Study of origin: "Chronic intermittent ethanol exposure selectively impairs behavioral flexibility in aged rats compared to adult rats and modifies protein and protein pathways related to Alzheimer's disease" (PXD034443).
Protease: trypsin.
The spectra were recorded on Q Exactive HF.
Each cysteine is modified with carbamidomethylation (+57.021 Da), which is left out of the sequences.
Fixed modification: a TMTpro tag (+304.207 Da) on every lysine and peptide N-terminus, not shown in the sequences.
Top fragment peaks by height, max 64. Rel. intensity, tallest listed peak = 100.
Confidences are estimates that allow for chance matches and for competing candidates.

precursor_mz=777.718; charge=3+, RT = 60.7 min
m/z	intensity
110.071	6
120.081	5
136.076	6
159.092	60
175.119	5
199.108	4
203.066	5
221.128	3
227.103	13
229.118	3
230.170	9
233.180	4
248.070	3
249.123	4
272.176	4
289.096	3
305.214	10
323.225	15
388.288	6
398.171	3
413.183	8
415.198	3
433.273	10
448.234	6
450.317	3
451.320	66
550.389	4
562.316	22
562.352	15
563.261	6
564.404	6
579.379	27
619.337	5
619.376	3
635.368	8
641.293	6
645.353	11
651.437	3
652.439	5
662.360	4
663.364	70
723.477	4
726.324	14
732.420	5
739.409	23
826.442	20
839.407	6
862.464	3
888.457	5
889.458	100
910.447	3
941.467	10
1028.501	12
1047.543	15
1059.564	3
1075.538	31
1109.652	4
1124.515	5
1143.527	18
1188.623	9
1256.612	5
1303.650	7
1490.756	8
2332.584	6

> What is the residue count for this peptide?
14 amino acid residues.

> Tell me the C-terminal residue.
Lysine (K).

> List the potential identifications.
QETPEWLDSDSCQK (99%)

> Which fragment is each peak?
159.092 Imm-W; 199.108 internal TP; 203.066 internal DS; 227.103 internal PE; 229.118 internal LD; 248.070 internal SC; 289.096 internal CQ; 305.214 whole tag; 413.183 internal PEW; 415.198 internal WLD; 433.273 b1; 451.320 y1; 562.316 b2; 562.352 y2-17; 563.261 y7-18(2+); 579.379 y2; 635.368 a3; 641.293 internal PEWLD; 645.353 b3-18; 663.364 b3; 739.409 y3; 826.442 y4; 889.458 b5; 941.467 y5; 1028.501 y6; 1047.543 a6; 1075.538 b6; 1143.527 y7; 1188.623 b7; 1256.612 y8; 1303.650 b8

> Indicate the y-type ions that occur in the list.
y1, y2, y3, y4, y5, y6, y7 and y8.